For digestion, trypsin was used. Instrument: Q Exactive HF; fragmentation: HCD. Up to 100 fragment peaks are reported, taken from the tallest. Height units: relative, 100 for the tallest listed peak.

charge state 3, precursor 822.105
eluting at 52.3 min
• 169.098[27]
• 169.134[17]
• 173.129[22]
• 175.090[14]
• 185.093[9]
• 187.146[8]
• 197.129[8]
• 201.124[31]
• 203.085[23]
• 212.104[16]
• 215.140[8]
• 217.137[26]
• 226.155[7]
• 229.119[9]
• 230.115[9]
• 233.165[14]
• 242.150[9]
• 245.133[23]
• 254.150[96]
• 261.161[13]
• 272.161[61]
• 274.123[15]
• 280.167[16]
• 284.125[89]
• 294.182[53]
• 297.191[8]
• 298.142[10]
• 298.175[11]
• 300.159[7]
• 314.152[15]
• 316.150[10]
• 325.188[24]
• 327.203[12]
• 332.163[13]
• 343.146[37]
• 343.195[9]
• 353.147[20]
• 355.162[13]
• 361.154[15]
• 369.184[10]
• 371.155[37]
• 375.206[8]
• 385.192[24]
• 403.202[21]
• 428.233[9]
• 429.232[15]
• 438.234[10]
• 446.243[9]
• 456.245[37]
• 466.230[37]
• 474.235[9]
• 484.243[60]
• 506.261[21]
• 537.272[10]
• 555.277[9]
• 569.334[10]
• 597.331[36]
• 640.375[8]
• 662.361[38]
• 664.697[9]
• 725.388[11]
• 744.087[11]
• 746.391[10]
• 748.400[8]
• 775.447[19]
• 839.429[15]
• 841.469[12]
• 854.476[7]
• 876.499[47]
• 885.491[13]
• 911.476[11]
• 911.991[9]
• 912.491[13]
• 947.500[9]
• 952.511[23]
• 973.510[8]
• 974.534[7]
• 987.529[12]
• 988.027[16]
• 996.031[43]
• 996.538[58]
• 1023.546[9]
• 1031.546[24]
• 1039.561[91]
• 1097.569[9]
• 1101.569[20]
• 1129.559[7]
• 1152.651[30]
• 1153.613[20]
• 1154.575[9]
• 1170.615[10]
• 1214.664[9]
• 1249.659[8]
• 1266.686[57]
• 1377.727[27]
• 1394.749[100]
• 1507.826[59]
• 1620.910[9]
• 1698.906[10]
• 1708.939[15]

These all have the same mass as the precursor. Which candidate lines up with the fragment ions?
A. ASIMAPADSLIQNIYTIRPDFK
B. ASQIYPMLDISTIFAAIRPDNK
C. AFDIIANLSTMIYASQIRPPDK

Choice A (ASIMAPADSLIQNIYTIRPDFK). Ion matches (b and y): 20 for A, 4 for B and 1 for C.

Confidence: very strong, 99%
What each peak is:
y(11): 1394.749
b(3)-H2O: 254.150
y(8): 1039.561
PAD internal: 284.125
b(3): 272.161
PADSL internal: 484.243
y(12): 1507.826
y(17)++ isotope: 996.538
y(10): 1266.686
y(2): 294.182
y(7): 876.499
y(17)++: 996.031
y(5): 662.361
PADS internal: 371.155
SI internal: 201.124
y(9): 1152.651
y(11)-NH3: 1377.727
AP internal: 169.098
IM-CO internal: 217.137
y(18)++: 1031.546
b(4)-H2O: 385.192
MA internal: 203.085
IM internal: 245.133
SI-CO internal: 173.129
b(4): 403.202
y(4): 506.261
y(20)++: 1153.613
y(6): 775.447
y(17)-NH3++ isotope: 988.027
DSLI internal: 429.232
SIM-H2O internal: 314.152
MA-CO internal: 175.090
y(15)++ isotope: 912.491
APAD internal: 355.162
SIM internal: 332.163
y(17)-NH3++: 987.529
DSL-H2O internal: 298.142
DSL internal: 316.150
y(13): 1620.910
y(15)++: 911.991
b(5): 474.235
y(16)++: 947.500
a(5): 446.243
IQ internal: 242.150
y(10)-NH3: 1249.659
TI internal: 215.140
TI-H2O internal: 197.129
a(4): 375.206
TI-CO internal: 187.146
y(14)++: 854.476